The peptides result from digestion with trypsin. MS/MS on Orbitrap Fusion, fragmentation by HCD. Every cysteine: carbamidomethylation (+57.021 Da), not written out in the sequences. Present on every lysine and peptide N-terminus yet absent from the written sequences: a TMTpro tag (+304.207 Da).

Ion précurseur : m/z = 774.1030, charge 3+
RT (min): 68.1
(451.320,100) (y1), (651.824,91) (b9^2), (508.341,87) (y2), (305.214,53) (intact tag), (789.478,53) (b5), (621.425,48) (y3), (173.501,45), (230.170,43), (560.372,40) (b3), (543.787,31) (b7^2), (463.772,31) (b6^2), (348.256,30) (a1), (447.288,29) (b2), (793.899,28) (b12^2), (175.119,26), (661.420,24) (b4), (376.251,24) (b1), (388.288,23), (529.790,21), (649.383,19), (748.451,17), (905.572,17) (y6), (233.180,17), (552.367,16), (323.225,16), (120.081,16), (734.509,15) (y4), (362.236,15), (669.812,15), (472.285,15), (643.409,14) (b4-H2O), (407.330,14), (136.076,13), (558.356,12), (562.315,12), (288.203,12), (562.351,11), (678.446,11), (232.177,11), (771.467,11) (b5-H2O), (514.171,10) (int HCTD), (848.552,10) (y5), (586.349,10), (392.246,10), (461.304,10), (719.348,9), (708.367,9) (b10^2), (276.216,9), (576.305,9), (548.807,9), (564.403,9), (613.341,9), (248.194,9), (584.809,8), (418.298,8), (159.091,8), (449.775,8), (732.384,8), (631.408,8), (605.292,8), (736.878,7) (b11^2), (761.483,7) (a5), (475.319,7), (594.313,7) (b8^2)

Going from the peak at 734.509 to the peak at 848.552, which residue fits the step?
A gap of 114.043 fits asparagine (N), residue mass 114.043.

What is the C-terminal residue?
Lysine [K].

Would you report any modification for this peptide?
No, nothing to report.

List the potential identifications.
AAITQHCTDLGNLLGK
How sure: 99%
Next best: -

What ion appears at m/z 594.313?
The peak at m/z 594.313 is assigned to b8^2, which represents the first 8 residues (AAITQHCT), charge 2+.